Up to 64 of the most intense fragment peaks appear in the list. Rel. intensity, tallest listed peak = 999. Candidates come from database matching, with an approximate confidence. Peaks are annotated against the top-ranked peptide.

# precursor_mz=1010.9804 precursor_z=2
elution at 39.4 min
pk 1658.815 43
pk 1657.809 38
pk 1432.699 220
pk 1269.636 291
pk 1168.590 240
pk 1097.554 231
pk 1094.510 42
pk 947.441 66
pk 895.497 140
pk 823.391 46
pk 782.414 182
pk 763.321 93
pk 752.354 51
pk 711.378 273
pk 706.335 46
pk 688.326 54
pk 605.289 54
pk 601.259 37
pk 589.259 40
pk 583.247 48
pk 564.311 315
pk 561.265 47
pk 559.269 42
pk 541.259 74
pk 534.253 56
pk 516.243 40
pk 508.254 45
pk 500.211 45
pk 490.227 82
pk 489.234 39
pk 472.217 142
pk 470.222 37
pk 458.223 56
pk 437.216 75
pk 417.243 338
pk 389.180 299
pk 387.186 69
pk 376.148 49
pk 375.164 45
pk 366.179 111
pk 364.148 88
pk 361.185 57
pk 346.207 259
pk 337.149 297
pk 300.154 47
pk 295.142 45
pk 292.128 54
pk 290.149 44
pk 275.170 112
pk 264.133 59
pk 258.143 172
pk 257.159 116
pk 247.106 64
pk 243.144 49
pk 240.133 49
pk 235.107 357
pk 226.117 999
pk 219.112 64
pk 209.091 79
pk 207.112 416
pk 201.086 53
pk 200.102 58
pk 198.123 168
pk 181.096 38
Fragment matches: int(PQ-28) = 198.123; int(AQ) = 200.102; int(AE) = 201.086; a2 = 207.112; int(AF) = 219.112; int(PQ) = 226.117; b2 = 235.107; y2-18 = 257.159; y2-17 = 258.143; int(QY-28) = 264.133; y2 = 275.170; int(FAA) = 290.149; int(QY) = 292.128; int(FF) = 295.142; int(DLA) = 300.154; y3 = 346.207; b3 = 364.148; int(AFF) = 366.179; int(ASDL) = 387.186; int(PQY) = 389.180; y4 = 417.243; int(AFFA) = 437.216; int(PQYT) = 490.227; a5 = 561.265; y5 = 564.311; b5 = 589.259; y6 = 711.378; y7 = 782.414; y8 = 895.497; y10 = 1097.554; y11 = 1168.590; y12 = 1269.636; y13 = 1432.699; y15 = 1657.809; y15 isotope = 1658.815
Assignment: YAEPQYTASDLAFFAAQK, 0.99
PTMs: none; Formula: C94H133N21O29; Theoretical neutral mass: 2019.9578 Da; Mass error: -5.7 ppm; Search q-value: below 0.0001; Protein match: Beta-ketoacyl-acyl-carrier-protein synthase I (Fjoh_0446, A5FMT1)

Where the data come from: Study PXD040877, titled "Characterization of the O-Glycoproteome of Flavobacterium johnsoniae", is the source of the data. Sample origin: Flavobacterium johnsoniae UW101. Conditions of this sample: strain: UW101; material: soluble fraction; extract: SDS-PAGE gel bands, trypsin digest. Cleavage enzyme: trypsin. For these measurements the instrument was Orbitrap Fusion Lumos.